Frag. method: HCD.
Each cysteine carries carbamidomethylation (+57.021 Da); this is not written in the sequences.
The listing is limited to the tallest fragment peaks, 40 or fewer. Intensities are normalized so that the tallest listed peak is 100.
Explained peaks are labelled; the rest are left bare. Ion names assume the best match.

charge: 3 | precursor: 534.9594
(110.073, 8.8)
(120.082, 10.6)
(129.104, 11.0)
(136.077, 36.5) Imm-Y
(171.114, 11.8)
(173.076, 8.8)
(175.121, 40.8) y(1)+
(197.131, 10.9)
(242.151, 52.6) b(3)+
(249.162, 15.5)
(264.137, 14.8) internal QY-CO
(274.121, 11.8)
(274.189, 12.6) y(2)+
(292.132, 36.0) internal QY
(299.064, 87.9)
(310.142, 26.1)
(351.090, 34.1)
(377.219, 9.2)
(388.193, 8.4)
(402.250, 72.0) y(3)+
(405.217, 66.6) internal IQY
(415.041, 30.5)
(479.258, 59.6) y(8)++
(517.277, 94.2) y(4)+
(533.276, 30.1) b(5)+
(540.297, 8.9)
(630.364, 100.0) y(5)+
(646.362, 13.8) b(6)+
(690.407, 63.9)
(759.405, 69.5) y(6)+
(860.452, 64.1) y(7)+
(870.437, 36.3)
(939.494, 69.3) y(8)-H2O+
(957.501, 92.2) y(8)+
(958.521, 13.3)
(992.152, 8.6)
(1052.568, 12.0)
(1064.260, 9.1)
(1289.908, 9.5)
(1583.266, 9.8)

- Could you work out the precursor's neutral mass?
  Neutral mass = 3 × (m/z − 1.00728) = 1601.856 Da.

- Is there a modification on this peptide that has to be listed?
  No.

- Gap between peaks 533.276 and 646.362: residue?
  Here the gap is 113.086, a match for leucine or isoleucine (L/I) with its residue mass of 113.084.

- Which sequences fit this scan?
  GAIQYIPTELDQVR (almost certain, 99%)

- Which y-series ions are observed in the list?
  y1, y2, y3, y4, y5, y6, y7 and y8.

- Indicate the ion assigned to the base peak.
  For m/z 630.364, the assignment is y(5)+: the last 5 residues (LDQVR), charge 1+.